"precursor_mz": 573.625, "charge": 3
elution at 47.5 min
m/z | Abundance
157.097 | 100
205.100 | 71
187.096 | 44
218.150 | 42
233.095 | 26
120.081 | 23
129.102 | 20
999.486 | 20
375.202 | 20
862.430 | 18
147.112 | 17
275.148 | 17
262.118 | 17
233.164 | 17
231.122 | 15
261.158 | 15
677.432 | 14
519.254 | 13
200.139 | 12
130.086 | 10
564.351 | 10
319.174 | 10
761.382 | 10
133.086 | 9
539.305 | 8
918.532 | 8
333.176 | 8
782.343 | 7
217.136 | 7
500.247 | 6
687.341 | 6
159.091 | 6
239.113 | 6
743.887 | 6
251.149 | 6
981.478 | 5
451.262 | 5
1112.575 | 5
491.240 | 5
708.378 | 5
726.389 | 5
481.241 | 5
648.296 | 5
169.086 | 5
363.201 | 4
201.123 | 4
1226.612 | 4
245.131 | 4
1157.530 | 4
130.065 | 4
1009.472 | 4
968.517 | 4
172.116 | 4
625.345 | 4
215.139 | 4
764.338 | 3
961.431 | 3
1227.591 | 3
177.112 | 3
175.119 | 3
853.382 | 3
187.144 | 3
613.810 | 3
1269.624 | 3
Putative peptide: TMLFNIHTLEWDAK
Estimated probability: 0.99
Modifications: none
Molecular formula: C79H119N19O22S
Backbone bonds with an ion: 12 of 13
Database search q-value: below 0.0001
Residues whose order the peaks leave open: T1-M2
Fragment matches:
m/z 120.081: imm F
m/z 129.102: y1-H2O
m/z 130.086: y1-NH3
m/z 147.112: y1
m/z 159.091: imm W
m/z 187.144: int. TL-CO
m/z 200.139: y2-H2O
m/z 201.123: y2-NH3
m/z 205.100: a2
m/z 215.139: int. TL
m/z 217.136: int. ML-CO
m/z 218.150: y2
m/z 233.095: b2
m/z 233.164: int. LF-CO
m/z 239.113: int. HT
m/z 245.131: int. ML
m/z 251.149: int. IH
m/z 261.158: int. LF
m/z 262.118: int. FN
m/z 333.176: y3
m/z 375.202: int. LFN
m/z 481.241: int. HTLE
m/z 491.240: y8-H2O 2+
m/z 500.247: y8 2+
m/z 519.254: y4
m/z 613.810: y10 2+
m/z 648.296: y5
m/z 687.341: y11 2+
m/z 743.887: y12 2+
m/z 761.382: y6
m/z 862.430: y7
m/z 981.478: y8-H2O
m/z 999.486: y8
m/z 1112.575: y9
m/z 1226.612: y10

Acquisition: Cleaved with trypsin. Tandem mass spectra were obtained on Q Exactive.